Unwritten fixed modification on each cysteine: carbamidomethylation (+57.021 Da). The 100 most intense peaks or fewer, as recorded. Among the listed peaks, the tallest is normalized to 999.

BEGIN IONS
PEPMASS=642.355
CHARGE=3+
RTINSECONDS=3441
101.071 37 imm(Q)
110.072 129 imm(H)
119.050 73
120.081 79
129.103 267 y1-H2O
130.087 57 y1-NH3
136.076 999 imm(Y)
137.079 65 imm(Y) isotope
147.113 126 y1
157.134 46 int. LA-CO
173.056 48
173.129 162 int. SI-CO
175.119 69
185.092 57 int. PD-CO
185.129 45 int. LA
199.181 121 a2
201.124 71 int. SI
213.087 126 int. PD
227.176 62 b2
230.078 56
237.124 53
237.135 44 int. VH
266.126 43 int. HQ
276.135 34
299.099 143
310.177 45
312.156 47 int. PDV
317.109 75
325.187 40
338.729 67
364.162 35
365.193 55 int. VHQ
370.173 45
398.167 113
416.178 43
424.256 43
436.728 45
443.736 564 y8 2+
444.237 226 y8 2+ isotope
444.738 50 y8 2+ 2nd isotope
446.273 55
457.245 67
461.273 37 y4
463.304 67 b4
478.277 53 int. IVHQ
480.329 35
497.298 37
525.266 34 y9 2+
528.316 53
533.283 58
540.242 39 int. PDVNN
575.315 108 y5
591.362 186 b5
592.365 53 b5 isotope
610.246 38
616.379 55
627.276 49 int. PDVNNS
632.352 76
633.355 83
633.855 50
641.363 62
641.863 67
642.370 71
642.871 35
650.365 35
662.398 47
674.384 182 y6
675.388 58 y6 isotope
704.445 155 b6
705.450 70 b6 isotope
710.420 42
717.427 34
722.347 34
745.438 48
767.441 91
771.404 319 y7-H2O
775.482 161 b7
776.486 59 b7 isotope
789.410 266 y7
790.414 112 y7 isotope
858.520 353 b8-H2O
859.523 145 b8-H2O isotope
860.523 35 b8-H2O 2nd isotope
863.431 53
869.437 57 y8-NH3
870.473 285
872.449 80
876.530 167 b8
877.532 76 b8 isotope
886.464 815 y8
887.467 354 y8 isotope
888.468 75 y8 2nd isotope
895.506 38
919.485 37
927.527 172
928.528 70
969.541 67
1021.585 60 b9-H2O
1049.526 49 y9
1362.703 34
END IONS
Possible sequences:
#1 LIVHQLATYPDVNNSIK (confidence 99%)
Mods: none
Backbone bonds with an ion: 12 of 16
Protein match: Vacuolar protein sorting-associated protein 26A (VPS26A, O75436)
Protein's organism: Homo sapiens
Precursor neutral mass: 1924.043 Da
Order taken from the database: V3-H4, N14-I16

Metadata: The analysed material came from Homo sapiens. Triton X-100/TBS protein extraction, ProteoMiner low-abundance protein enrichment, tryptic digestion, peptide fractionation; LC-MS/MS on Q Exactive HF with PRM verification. Sample conditions: material: bladder tissue; method: LC-MS/MS, Q Exactive HF. Tandem mass spectra were obtained by HCD.